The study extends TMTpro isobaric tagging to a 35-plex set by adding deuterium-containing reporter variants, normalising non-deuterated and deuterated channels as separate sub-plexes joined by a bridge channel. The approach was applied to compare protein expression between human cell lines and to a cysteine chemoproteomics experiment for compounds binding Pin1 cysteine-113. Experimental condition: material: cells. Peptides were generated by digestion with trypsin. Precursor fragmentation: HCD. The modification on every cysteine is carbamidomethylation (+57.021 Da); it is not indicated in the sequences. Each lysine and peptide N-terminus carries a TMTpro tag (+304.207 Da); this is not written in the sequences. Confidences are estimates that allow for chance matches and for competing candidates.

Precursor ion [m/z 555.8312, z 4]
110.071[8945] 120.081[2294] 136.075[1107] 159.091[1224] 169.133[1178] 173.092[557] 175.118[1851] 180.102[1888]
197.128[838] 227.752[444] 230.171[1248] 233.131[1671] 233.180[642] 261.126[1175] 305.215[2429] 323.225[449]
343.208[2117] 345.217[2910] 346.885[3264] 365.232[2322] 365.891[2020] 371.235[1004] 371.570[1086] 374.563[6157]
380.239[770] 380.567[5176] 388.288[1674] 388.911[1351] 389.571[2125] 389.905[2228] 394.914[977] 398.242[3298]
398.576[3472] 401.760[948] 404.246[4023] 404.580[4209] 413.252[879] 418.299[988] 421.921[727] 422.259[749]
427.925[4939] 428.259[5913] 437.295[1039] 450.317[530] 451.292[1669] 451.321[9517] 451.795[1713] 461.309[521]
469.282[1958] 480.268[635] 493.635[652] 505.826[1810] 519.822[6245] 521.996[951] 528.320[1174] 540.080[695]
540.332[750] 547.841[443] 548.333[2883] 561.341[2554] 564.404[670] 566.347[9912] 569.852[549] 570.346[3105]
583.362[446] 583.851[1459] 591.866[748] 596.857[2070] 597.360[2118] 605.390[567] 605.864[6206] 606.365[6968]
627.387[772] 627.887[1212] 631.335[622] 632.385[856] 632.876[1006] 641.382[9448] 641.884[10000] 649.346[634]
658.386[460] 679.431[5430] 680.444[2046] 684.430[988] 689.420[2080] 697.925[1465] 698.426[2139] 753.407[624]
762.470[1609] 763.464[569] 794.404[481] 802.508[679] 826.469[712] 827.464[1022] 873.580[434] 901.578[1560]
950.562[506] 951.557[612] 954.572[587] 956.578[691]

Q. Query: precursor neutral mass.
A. With 1.00728 as the proton mass, (m/z − 1.00728) × 4 = 2219.296 Da.

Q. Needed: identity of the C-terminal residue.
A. Lysine, symbol K.

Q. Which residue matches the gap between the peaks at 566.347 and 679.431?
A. Here the gap is 113.084, a match for leucine or isoleucine (L/I) with its residue mass of 113.084.

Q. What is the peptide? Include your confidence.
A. RLDLVHTAALM(ox)LDK
Assignment confidence: very high, 99%

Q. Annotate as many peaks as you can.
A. b9++ 13C at 641.884; y2 at 566.347; y1 at 451.321; b9++ at 641.382; imm. H at 110.071; b8++ 13C at 606.365; b6++ at 519.822; b8++ at 605.864; b9+++ 13C at 428.259; y3 at 679.431; b7+++ at 380.567; b9+++ at 427.925; b8+++ 13C at 404.580; b8+++ at 404.246; b6+++ at 346.885; b7++ at 570.346; b3++ at 345.217; y2-H2O at 548.333; b7-H2O++ at 561.341; cleaved tag at 305.215; b10++ 13C at 698.426; b8-H2O++ 13C at 597.360; b3 at 689.420; b8-H2O++ at 596.857; b5++ 13C at 451.795; internal LM(ox)-CO at 233.131; b5++ at 451.292; y4-CH4SO at 762.470; b5 at 901.578; b10++ at 697.925; internal LM(ox) at 261.126; b9-NH3++ at 632.876; b4++ at 401.760; y4 at 826.469; b4 at 802.508; internal TA at 173.092; a5 at 873.580